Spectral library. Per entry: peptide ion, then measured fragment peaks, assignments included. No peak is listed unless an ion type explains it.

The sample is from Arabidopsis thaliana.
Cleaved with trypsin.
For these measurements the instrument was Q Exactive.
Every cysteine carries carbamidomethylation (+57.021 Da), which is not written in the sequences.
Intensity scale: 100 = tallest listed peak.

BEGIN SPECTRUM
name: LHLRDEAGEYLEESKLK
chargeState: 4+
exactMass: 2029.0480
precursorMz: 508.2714
358.207 (8) = y(6)-18^2+ | 418.230 (6) = b(7)^2+ | 446.740 (18) = b(8)^2+ | 458.262 (5) = int ESKL | 475.324 (15) = y(4) | 511.260 (71) = b(9)^2+ | 592.788 (30) = b(10)^2+ | 604.370 (24) = y(5) | 715.398 (18) = y(6)-18 | 733.412 (45) = y(6) |
764.409 (5) = b(6) | 835.448 (5) = b(7) | 846.495 (9) = y(7) | 892.467 (18) = b(8) | 993.513 (10) = a(9) | 1021.509 (100) = b(9) | 1156.586 (6) = a(10) | 1184.572 (23) = b(10)
END SPECTRUM
Chance of being right: 99%

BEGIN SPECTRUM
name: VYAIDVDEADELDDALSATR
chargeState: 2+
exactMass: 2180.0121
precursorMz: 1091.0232
434.231 (5) = y(4) | 562.284 (6) = b(5) | 618.357 (11) = y(6) | 733.387 (5) = y(7) | 848.418 (8) = y(8) | 961.488 (9) = y(9) | 1205.575 (29) = y(11) | 1276.612 (26) = y(12) | 1405.634 (27) = y(13) | 1520.665 (96) = y(14) |
1619.746 (22) = y(15) | 1734.770 (100) = y(16)
END SPECTRUM
Chance of being right: 99%